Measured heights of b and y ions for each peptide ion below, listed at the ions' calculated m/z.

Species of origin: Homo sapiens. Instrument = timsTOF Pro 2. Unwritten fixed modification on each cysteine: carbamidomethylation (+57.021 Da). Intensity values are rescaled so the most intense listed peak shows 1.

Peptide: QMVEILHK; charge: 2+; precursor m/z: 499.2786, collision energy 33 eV
-----
[260.106,0.322] (b2),
[284.172,0.431] (y2),
[397.256,0.132] (y3),
[488.217,0.071] (b4),
[510.340,0.151] (y4),
[601.301,0.151] (b5),
[639.382,1.000] (y5),
[714.385,0.030] (b6),
[738.451,0.703] (y6),
[851.444,0.192] (b7),
[869.491,0.085] (y7)
-----

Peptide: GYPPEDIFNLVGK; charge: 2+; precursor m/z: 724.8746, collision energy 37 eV
-----
[303.203,0.573] (y3),
[677.398,0.646] (y6),
[772.351,1.000] (b7),
[790.482,0.271] (y7),
[905.509,0.208] (y8),
[1034.552,0.281] (y9),
[1131.604,0.292] (y10),
[1228.657,0.406] (y11)
-----

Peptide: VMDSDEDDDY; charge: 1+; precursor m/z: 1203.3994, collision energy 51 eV
-----
[433.175,0.506] (b4),
[548.202,0.922] (b5),
[656.205,1.000] (y5),
[677.245,0.584] (b6),
[771.232,0.701] (y6),
[792.272,0.701] (b7),
[858.264,0.844] (y7),
[907.299,0.779] (b8),
[973.291,0.935] (y8),
[1022.326,0.610] (b9),
[1104.331,0.117] (y9)
-----

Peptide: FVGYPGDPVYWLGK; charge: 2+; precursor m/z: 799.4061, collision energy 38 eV
-----
[304.166,0.922] (b3),
[564.282,0.437] (b5),
[736.330,1.000] (b7),
[862.482,0.379] (y7),
[1034.531,0.214] (y9),
[1131.583,0.262] (y10)
-----

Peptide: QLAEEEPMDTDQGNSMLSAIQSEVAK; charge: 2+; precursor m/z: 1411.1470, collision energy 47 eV
-----
[446.261,1.000] (y4),
[571.272,0.475] (b5),
[661.352,0.500] (y6),
[700.315,0.712] (b6),
[774.436,0.125] (y7),
[928.408,0.363] (b8),
[932.505,0.675] (y9),
[1045.589,0.800] (y10),
[1444.590,0.337] (b13)
-----

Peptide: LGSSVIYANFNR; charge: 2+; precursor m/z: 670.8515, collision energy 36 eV
-----
[345.177,0.629] (b4),
[444.245,0.638] (b5),
[550.273,0.388] (y4),
[557.329,0.664] (b6),
[621.310,1.000] (y5),
[720.393,0.388] (b7),
[784.374,0.879] (y6),
[897.458,0.741] (y7),
[996.526,0.164] (y8),
[1083.558,0.078] (y9),
[1170.590,0.483] (y10),
[1227.612,0.328] (y11)
-----